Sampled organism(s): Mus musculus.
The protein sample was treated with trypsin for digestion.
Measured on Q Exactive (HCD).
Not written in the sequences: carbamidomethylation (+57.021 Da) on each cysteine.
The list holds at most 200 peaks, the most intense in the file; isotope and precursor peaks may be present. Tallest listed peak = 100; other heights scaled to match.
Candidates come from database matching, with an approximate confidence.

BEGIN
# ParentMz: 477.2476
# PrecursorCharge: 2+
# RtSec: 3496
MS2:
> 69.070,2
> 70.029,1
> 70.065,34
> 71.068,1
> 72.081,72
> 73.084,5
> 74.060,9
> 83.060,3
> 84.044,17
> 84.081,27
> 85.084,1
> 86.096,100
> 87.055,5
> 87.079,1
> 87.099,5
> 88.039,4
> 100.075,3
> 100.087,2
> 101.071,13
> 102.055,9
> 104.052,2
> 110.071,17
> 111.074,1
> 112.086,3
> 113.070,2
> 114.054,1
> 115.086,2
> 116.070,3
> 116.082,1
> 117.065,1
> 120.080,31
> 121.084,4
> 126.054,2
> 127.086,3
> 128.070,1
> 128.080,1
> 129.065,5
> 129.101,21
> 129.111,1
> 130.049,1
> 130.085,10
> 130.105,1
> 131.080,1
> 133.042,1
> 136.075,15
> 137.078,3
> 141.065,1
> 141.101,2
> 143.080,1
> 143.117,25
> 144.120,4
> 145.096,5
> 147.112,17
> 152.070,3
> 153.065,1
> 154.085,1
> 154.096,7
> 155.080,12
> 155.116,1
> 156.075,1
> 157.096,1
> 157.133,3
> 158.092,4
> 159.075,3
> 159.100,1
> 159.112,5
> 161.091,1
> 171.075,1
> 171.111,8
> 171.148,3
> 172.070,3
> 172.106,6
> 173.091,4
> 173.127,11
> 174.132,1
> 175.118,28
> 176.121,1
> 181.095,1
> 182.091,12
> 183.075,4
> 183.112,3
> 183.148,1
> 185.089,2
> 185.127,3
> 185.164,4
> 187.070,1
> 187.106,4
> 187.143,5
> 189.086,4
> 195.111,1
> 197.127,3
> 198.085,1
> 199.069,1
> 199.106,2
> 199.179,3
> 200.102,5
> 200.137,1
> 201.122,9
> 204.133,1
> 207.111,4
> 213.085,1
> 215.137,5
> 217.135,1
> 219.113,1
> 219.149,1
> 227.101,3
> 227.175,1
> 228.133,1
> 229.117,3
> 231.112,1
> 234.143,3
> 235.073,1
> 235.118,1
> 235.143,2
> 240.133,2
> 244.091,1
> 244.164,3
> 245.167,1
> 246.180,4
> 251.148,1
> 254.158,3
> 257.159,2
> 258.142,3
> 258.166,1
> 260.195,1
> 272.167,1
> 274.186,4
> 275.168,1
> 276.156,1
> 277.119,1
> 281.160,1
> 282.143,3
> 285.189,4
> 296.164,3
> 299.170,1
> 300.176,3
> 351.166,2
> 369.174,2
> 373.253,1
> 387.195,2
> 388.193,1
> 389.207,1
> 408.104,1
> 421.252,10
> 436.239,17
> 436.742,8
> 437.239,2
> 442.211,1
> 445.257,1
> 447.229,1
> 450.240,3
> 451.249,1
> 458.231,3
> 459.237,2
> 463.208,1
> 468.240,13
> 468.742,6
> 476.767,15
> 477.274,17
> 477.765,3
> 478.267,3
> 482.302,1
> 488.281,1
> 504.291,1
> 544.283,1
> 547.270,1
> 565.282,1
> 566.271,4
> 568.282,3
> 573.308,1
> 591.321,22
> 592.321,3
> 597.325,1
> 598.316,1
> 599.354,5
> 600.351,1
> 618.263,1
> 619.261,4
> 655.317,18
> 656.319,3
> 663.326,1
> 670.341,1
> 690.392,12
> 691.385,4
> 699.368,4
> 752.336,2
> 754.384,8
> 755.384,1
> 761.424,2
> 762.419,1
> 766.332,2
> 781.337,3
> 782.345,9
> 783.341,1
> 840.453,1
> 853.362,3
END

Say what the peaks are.
72.08,imm V
73.08,imm V iso1
84.04,imm Q-NH3
101.07,a1
104.05,imm M
112.09,imm R-NH3
120.08,imm F
121.08,imm F iso1
129.11,imm R
158.09,y1-NH3
172.11,a2
175.12,y1
176.12,y1 iso1
182.09,b2-H2O
183.08,b2-NH3
200.10,b2
240.13,internal AVS-H2O
257.16,y2-NH3
258.14,internal AVS
274.19,y2
281.16,b3-H2O
282.14,b3-NH3
299.17,b3
369.17,b4-NH3
421.25,y3
468.24,parent-H2O++
468.74,parent-H2O++ iso1
504.29,y4-CH4SO
568.28,y4
591.32,y5-CH4SO
592.32,y5-CH4SO iso1
655.32,y5
656.32,y5 iso1
754.38,y6
755.38,y6 iso1
761.42,y7-CH4SO

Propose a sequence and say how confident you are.
QAVSM[+15.9949]FVR 99%

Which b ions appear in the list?
b2 and b3.

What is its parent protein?
Alpha-aminoadipic semialdehyde dehydrogenase (Aldh7a1, Q9DBF1), residues 376 to 383.

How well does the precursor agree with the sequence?
The error is +0.6 ppm relative to the theoretical m/z of 477.2473.

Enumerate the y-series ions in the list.
y1, y2, y3, y4, y5 and y6.